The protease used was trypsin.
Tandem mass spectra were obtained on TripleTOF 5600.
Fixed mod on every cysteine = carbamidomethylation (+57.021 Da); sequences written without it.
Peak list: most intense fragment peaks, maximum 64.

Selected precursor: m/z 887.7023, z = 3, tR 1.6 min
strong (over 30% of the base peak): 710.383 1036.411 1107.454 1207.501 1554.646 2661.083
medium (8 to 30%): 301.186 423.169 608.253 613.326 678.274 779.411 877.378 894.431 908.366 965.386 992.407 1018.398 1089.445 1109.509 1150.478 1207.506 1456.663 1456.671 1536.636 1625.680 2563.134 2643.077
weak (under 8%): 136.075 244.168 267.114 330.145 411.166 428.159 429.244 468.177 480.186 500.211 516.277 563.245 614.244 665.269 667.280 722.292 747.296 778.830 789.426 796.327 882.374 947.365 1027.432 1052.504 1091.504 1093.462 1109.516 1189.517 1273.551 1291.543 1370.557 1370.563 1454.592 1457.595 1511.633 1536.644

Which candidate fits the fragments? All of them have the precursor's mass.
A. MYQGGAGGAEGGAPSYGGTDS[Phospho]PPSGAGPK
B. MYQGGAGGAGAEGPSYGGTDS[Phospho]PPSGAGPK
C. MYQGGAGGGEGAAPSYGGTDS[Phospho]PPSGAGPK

Option C. Count of matched b and y ions: 26 for A, 24 for B and 28 for C.

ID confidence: firm, 99%
Assignments:
y2: 244.168
y3: 301.186
y5: 429.244
y6: 516.277
y7: 613.326
y8: 710.383
y9: 877.378
y10: 992.407
y11: 1093.462
y12: 1150.478
y13: 1207.501
y14: 1370.563
y15: 1457.595
y16: 1554.646
y17: 1625.680
y23^2+: 1027.432
b3: 423.169
b4: 480.186
b6: 608.253
b7: 665.269
b8: 722.292
b10: 908.366
b11: 965.386
b12: 1036.411
b13: 1107.454
b15: 1291.543
b16: 1454.592
b17: 1511.633
y9-98: 779.411
y10-98: 894.431
y12-98: 1052.504
y13-98: 1109.516
y16-98: 1456.671
y16-18: 1536.636
b11-18: 947.365
b12-18: 1018.398
b13-18: 1089.445
b15-18: 1273.551
a2: 267.114
prec: 2661.083
internal PSYGGT: 563.245
immonium Y: 136.075